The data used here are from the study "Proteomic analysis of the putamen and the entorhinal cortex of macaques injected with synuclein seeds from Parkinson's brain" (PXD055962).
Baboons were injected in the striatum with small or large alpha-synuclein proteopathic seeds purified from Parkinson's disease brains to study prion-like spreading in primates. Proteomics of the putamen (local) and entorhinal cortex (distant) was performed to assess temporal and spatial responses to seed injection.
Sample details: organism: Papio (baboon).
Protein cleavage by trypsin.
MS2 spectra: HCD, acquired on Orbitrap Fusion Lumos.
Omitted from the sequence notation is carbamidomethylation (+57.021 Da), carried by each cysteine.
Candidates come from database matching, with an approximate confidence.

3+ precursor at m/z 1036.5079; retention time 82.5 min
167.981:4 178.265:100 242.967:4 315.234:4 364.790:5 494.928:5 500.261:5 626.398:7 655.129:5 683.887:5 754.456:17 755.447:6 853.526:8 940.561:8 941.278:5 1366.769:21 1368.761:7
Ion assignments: y6+ (626.398); y8+ (754.456); y9+ (853.526); y10+ (940.561); y14+ (1366.769); y14++ (683.887)
Likeliest peptide: MDQFEGPPANYINTYPTDLSVGAGPAILR
Confidence: possible, 60%
Neutral mass: 3106.502 Da